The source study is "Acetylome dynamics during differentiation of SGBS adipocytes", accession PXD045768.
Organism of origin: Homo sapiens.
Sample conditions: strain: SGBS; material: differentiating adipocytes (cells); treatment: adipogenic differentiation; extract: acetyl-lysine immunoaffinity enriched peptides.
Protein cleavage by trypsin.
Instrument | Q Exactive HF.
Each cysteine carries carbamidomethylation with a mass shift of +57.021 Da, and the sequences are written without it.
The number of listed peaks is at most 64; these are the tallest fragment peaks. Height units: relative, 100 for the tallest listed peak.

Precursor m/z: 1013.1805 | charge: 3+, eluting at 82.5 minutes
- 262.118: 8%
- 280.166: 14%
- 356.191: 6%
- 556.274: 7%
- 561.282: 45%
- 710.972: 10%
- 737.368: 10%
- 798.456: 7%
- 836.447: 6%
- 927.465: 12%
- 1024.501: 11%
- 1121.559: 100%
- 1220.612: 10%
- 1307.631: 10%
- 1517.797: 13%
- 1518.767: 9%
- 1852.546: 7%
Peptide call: FNAK[+42.0106]YAVELEGQQPISVPPSTNSTVYR
Certainty: 90%
PTMs: acetylation on K4; Chemical formula: C136H209N35O44; Calculated monoisotopic mass: 3036.5193 Da; Precursor mass error: +0.1 ppm; Explained intensity: 75%; Bonds covered: 7 of 26; Protein: Delta-1-pyrroline-5-carboxylate dehydrogenase, mitochondrial (ALDH4A1, P30038); Residues: 172-198; Neutral mass: 3036.520 Da; Stretches of unproven order: F1-N2, A3-A6, V7-Q13, P14-S16, S20-R27
Fragment annotation:
* 262.12 = b2
* 356.19 = NAK[+42.0106] internal
* 561.28 = y10++
* 737.37 = b6
* 927.47 = y8
* 1024.50 = y9
* 1121.56 = y10
* 1220.61 = y11
* 1517.80 = y14